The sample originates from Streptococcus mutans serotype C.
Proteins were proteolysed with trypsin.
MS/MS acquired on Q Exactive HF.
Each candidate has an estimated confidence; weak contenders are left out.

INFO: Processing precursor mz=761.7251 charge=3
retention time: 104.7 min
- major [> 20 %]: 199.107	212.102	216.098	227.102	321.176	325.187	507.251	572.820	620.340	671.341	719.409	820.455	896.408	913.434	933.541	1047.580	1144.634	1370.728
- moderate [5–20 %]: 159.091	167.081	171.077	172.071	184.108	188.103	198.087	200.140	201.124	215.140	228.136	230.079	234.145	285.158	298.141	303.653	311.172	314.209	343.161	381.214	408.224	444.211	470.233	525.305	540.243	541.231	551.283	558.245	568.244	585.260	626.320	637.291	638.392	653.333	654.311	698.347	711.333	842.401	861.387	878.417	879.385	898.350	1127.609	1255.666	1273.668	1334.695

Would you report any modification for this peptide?
None to report.

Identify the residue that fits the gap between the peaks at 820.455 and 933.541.
gap=113.086; residue=leucine or isoleucine (L/I); residue mass=113.084

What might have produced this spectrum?
NTLDNIGNAPEPNLTVLWSSK
Reliability: near certain
Not ruled out: none

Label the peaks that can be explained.
imm. W = 159.091, int. GN = 172.071, int. PN-CO = 184.108, a2 = 188.103, b2-H2O = 198.087, int. PE-CO = 199.107, int. NI-CO = 200.140, int. TV = 201.124, int. PN = 212.102, int. TL = 215.140, b2 = 216.098, int. PE = 227.102, int. NI = 228.136, int. DN = 230.079, y2 = 234.145, int. NIG = 285.158, int. APE = 298.141, b3-H2O = 311.172, int. LTV = 314.209, y3 = 321.176, int. PNL = 325.187, int. LDN = 343.161, b4 = 444.211, y4 = 507.251, int. PNLTV = 525.305, b5-H2O = 540.243, b5-NH3 = 541.231, int. PEPNL = 551.283, b5 = 558.245, y10++ = 572.820, y5 = 620.340, b6-H2O = 653.333, b6-NH3 = 654.311, b6 = 671.341, b7-NH3 = 711.333, y6 = 719.409, y7 = 820.455, b8 = 842.401, b9-NH3 = 896.408, b9 = 913.434, y8 = 933.541, y9 = 1047.580, y10-NH3 = 1127.609, y10 = 1144.634, y11-H2O = 1255.666, y11 = 1273.668, y12 = 1370.728

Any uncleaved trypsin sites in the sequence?
None present.